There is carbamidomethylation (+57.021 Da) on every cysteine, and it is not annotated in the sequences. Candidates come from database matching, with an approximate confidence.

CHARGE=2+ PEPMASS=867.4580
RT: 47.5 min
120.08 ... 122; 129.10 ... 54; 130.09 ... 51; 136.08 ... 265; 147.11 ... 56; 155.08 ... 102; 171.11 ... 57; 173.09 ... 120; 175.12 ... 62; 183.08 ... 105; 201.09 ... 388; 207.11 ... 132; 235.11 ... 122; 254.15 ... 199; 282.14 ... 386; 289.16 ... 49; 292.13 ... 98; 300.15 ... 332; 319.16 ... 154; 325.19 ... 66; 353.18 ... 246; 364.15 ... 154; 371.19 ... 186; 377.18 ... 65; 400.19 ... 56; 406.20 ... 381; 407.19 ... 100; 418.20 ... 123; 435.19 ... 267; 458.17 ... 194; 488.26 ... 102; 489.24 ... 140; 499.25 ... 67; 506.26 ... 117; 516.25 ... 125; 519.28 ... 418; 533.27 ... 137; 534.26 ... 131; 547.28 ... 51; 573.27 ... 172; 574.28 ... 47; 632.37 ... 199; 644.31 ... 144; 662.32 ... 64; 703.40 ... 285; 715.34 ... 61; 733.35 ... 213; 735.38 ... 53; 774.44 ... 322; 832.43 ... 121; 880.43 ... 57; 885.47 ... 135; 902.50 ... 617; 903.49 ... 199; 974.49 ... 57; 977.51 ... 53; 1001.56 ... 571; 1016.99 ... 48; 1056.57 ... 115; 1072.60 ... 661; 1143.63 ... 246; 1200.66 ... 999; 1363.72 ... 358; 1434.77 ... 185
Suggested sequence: EAVAYGAAVQAAILSGDK (prob. 99%)
PTMs: none; Calculated mass: 1732.8996 Da; Precursor mass error: +1.1 ppm; Cleavages seen: 15 of 17; Protein's organism: Homo sapiens; Precursor neutral mass: 1732.901 Da; Stretches of unproven order: E1-A2, G16-D17
Assigned peaks:
129.10  y1-H2O
130.09  y1-NH3
136.08  Imm-Y
147.11  y1
171.11  internal AV
173.09  a2
183.08  b2-H2O
201.09  b2
207.11  internal AY-CO
235.11  internal AY
282.14  b3-H2O
292.13  internal AYG
300.15  b3
319.16  y3
353.18  b4-H2O
371.19  b4
406.20  y4
506.26  a5
516.25  b5-H2O
519.28  y5
534.26  b5
573.27  b6-H2O
632.37  y6
644.31  b7-H2O
662.32  b7
703.40  y7
715.34  b8-H2O
733.35  b8
774.44  y8
832.43  b9
885.47  y9-NH3
902.50  y9
1001.56  y10
1072.60  y11
1143.63  y12
1200.66  y13
1363.72  y14
1434.77  y15

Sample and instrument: Source organism: Homo sapiens. Peptides were fragmented with HCD.